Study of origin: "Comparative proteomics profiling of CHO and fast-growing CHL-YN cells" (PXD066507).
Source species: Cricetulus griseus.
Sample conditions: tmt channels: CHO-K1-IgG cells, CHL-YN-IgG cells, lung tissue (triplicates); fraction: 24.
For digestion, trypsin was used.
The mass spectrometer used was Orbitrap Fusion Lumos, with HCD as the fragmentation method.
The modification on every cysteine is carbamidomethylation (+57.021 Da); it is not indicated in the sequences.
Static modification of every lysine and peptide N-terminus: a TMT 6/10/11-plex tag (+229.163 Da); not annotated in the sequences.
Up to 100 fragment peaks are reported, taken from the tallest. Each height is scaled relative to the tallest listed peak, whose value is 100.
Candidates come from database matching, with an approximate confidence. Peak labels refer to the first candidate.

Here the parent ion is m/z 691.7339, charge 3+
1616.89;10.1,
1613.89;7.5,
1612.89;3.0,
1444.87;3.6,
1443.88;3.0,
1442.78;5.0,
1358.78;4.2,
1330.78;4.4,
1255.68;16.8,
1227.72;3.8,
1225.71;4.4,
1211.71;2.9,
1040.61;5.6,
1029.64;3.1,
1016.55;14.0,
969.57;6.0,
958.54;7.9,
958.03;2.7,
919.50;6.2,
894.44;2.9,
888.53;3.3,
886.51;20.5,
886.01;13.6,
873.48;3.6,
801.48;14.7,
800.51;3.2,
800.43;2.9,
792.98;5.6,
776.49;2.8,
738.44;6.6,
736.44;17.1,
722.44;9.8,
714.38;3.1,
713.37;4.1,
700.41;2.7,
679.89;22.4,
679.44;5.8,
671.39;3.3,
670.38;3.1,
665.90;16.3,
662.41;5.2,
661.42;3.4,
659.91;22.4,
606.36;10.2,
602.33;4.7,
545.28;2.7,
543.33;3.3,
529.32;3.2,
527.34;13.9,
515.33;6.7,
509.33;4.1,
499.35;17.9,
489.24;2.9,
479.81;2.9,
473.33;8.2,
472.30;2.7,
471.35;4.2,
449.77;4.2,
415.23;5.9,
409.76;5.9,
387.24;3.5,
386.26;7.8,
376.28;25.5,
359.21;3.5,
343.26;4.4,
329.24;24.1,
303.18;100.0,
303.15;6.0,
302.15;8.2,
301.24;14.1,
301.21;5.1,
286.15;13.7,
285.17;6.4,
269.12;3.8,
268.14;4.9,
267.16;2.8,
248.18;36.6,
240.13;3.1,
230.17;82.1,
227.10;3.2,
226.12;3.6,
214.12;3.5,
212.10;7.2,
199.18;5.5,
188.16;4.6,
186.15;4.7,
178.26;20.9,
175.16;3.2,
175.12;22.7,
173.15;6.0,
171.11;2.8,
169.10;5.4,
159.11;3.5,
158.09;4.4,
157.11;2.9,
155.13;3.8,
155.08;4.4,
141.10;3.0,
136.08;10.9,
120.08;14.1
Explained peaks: 175.12 -> y1 | 303.18 -> y2 | 489.24 -> y4 | 602.33 -> y5 | 919.50 -> y8 | 1016.55 -> y9 | 1255.68 -> y12 | 329.24 -> b1 | 386.26 -> b2 | 499.35 -> b3 | 662.41 -> b4 | 409.76 -> b5++ | 529.32 -> b8++ | 1211.71 -> b10 | 606.36 -> b10++ | 1358.78 -> b11 | 679.89 -> b11++ | 736.44 -> b12++ | 792.98 -> b13++ | 886.01 -> b15++ | 157.11 -> y1-H2O | 158.09 -> y1-NH3 | 285.17 -> y2-H2O | 286.15 -> y2-NH3 | 801.48 -> b5-NH3 | 449.77 -> b6-NH3++ | 969.57 -> b7-NH3 | 1040.61 -> b8-NH3 | 301.24 -> a1 | 471.35 -> a3 | 1330.78 -> a11 | 141.10 -> internal-PA-CO | 155.08 -> internal-PG | 169.10 -> internal-PA | 171.11 -> internal-GL | 226.12 -> internal-APG | 240.13 -> internal-PAA | 302.15 -> internal-PGF | 415.23 -> internal-PGFL | 120.08 -> imm. F | 136.08 -> imm. Y | 230.17 -> cleaved tag | 886.51 -> b15++ isotope
Top hit: VGLYRPAAPGFLIADQR 99%
Modifications: only the fixed ones | Monoisotopic mass: 2072.1734 Da | Error: +3.1 ppm | Cleavages seen: 13 of 16 | Measured neutral mass: 2072.180 Da | Residues whose order the peaks leave open: P6-A8, A14-D15